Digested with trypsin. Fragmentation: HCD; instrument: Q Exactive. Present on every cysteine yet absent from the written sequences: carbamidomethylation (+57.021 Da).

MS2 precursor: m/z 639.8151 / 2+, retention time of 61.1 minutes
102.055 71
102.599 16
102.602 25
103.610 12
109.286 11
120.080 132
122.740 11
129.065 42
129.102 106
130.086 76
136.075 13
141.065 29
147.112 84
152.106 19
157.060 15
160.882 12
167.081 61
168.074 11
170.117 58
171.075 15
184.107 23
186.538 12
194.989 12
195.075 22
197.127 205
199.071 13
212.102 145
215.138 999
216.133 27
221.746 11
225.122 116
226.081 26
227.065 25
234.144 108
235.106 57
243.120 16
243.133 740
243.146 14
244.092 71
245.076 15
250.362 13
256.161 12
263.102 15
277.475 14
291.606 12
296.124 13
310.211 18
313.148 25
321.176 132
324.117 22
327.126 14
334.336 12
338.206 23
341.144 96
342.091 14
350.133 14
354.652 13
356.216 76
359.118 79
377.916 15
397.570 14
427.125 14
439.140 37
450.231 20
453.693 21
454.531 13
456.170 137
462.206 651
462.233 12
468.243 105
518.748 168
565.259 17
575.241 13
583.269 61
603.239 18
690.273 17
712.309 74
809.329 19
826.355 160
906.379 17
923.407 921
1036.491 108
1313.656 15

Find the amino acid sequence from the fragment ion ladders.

Precursor record: m/z 639.8151 | charge 2+ | neutral mass 1277.616 Da.

y series, reading in from the C-terminus, initial value water plus a proton (19.018):
y1 147.112: +128.094 = K
y2 234.144: +87.032 = S
y3 321.176: +87.032 = S
y4 468.243: +147.067 = F
y5 583.269: +115.026 = D
y6 712.309: +129.040 = E
y7 826.355: +114.046 = N
y8 923.407: +97.052 = P
y9 1036.491: +113.084 = L/I
Between the last y ion and the whole peptide (MH+): 242.13 = possibly E + L/I, or K + N (order not shown)

b ladder (N-terminus first), start = proton (1.007):
b2 243.133: +242.126 = possibly E + L/I, or K + N (order not shown)
b3 356.216: +113.083 = L/I

Sequence with mass gaps: <242.126>LPNEDFSSK. Each L may be isoleucine.

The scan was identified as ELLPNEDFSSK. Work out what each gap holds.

- EL: calculated 242.127, observed 242.126
Calculated mass 1277.614 Da; observed 1277.616 Da.

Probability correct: 0.99
Annotated peaks: 215.138 [a2] | 923.407 [y8] | 243.133 [b2] | 462.206 [y8 2+] | 518.748 [y9 2+] | 826.355 [y7] | 212.102 [int(PN)] | 456.170 [int(PNED)] | 321.176 [y3] | 120.080 [imm(F)] | 225.122 [b2-H2O] | 1036.491 [y9] | 234.144 [y2] | 129.102 [y1-H2O] | 468.243 [y4] | 341.144 [int(PNE)] | 147.112 [y1] | 359.118 [int(NED)] | 130.086 [y1-NH3] | 356.216 [b3] | 712.309 [y6] | 102.055 [a1] | 244.092 [int(NE)] | 583.269 [y5] | 235.106 [int(FS)] | 216.133 [y2-H2O] | 226.081 [int(NE-H2O)] | 227.065 [int(ED-H2O)] | 338.206 [b3-H2O] | 184.107 [int(PN-CO)] | 453.693 [y8-NH3 2+] | 450.231 [y4-H2O] | 809.329 [y7-NH3] | 603.239 [int(PNEDF)] | 690.273 [int(PNEDFS)] | 565.259 [y5-H2O] | 906.379 [y8-NH3] | 245.076 [int(ED)] | 263.102 [int(DF)] | 350.133 [int(DFS)]